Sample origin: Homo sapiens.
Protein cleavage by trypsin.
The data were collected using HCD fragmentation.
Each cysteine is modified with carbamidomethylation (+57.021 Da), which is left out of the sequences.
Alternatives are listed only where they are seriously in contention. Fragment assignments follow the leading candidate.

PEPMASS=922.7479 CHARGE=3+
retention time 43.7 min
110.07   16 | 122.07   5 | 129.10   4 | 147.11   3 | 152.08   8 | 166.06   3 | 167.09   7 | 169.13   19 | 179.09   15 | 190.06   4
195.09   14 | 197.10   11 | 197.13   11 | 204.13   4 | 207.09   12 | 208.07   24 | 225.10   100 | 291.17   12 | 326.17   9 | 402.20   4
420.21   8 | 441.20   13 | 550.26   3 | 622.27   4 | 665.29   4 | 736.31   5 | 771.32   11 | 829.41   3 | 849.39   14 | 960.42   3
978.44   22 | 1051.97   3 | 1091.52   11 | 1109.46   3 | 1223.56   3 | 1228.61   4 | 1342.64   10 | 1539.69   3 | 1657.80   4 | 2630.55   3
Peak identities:
| m/z | ion |
|---|---|
| 147.11 | y1+ +K |
| 204.13 | y2+ +G |
| 291.17 | y3+ +S |
| 420.21 | y4+ +Q[+0.9840] |
| 622.27 | y6+ +SD |
| 736.31 | y7+ +N |
| 849.39 | y8+ +L |
| 978.44 | y9+ +E |
| 1091.52 | y10+ +I |
| 1342.64 | y12+ +NH |
| 1657.80 | y15+ +PAF |
| 829.41 | y15++ |
| 225.10 | b2+ +SH |
| 550.26 | b5+ +PVE |
| 665.29 | b6+ +D |
| 1109.46 | b11+ |
| 129.10 | y1-H2O+ |
| 402.20 | y4-H2O+ |
| 960.42 | y9-H2O+ |
| 207.09 | b2-H2O+ |
| 197.10 | a2+ |
| 169.13 | PV-CO internal |
| 197.13 | PV internal |
| 326.17 | PVE internal |
| 441.20 | PVED internal |
| 110.07 | imm H |
Assignment: SHPVEDGGTDNPAFNHIELNSDQ[+0.9840]SGK
Est. probability: 99%
Monoisotopic mass: 2765.2165 Da
Matched intensity: 74%
Backbone bonds with an ion: 14 of 25
Protein match: Sodium-coupled monocarboxylate transporter 1 (SLC5A8, Q8N695)
Residues: 579-604
Organism: Homo sapiens
Observed mass: 2765.222 Da
Stretches of unproven order: S1-H2, P3-E5, G7-N11, P12-F14, N15-H16, S21-D22